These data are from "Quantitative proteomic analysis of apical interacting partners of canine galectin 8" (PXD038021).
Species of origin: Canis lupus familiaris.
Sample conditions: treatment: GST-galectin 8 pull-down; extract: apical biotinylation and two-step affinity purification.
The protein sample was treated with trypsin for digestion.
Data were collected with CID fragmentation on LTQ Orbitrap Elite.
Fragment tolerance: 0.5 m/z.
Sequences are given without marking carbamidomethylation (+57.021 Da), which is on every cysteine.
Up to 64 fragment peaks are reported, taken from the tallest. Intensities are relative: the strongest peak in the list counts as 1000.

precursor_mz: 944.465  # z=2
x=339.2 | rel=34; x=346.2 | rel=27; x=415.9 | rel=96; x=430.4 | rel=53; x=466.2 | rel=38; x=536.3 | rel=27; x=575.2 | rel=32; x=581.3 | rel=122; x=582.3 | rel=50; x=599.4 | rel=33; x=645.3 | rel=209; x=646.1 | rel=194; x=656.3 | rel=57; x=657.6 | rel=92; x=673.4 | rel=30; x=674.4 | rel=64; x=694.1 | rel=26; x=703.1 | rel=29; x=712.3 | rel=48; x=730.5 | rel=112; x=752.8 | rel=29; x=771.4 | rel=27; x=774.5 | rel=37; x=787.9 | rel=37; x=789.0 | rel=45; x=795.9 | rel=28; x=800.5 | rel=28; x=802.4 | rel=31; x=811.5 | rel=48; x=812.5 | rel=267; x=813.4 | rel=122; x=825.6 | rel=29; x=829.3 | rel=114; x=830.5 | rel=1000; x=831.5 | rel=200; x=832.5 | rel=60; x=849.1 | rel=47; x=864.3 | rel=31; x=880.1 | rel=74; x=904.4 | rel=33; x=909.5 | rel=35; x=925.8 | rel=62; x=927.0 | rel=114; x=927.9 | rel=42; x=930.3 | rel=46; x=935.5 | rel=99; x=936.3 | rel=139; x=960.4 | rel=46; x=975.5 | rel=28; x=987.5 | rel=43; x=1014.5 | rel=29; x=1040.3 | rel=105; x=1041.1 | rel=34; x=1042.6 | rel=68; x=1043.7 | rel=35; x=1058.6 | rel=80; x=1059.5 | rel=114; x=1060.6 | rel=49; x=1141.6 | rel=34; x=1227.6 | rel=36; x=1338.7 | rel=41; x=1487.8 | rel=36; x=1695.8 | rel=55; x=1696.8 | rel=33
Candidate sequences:
1. EAALVDMVNDGVEDVRR - 99%
Modifications: none; Calculated monoisotopic mass: 1886.9156 Da; Bonds covered: 8 of 16; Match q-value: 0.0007; Observed mass: 1886.915 Da; Stretches of unproven order: A2-V5, N9-D10, G11-V12, E13-D14, V15-R17
Identified fragments: 430.4 -> y3 | 581.3 -> b6-H2O | 599.4 -> b6 | 645.3 -> y11(2+) | 674.4 -> y5 | 703.1 -> y12(2+) | 712.3 -> b7-H2O | 730.5 -> b7 | 811.5 -> b8-H2O | 812.5 -> y7-H2O | 829.3 -> b8 | 830.5 -> y7 | 831.5 -> y7+i | 880.1 -> y16(2+) | 935.5 -> p-H2O(2+) | 936.3 -> p-NH3(2+) | 1042.6 -> y9-NH3 | 1043.7 -> y9-NH3+i | 1058.6 -> b10 | 1059.5 -> y9 | 1060.6 -> y9+i | 1141.6 -> y10-NH3 | 1695.8 -> b16-H2O